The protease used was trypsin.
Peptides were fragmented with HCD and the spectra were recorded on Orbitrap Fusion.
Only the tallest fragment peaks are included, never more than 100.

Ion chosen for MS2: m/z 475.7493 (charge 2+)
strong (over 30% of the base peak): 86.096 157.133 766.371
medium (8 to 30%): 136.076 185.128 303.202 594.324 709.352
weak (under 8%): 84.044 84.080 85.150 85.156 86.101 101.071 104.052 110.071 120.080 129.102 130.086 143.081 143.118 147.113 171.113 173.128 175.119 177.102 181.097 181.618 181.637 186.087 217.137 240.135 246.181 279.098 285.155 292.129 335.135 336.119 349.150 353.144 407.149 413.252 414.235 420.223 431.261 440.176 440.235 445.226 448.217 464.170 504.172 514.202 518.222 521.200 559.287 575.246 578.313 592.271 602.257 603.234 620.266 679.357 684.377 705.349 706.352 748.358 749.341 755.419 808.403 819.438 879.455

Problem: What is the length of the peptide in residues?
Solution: A total of 9 residues.

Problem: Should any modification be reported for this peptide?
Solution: Negative.

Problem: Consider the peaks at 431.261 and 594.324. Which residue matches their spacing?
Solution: A difference of 163.063 is observed; it matches tyrosine (Y), residue mass 163.063.

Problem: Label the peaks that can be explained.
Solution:
  147.113 y1
  246.181 y2
  303.202 y3
  431.261 y4
  594.324 y5
  709.352 y6
  766.371 y7
  879.455 y8
  440.235 y8^2+
  185.128 b2
  129.102 y1-18
  130.086 y1-17
  413.252 y4-18
  414.235 y4-17
  748.358 y7-18
  749.341 y7-17
  157.133 a2
  143.118 LG-28 internal
  171.113 LG internal
  186.087 QG internal
  279.098 DY internal
  285.155 QGV internal
  292.129 YQ internal
  336.119 GDY internal
  349.150 YQG internal
  448.217 YQGV internal
  84.044 immonium Q-17
  84.080 immonium K-17
  86.096 immonium L/I
  101.071 immonium Q
  136.076 immonium Y

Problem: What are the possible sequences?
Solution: {"ALGDYQGVK": "99%"}

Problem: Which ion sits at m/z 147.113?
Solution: You are looking at y1 at m/z 147.113, which corresponds to the last residue (K), charge 1+.

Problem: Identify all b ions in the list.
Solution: b2.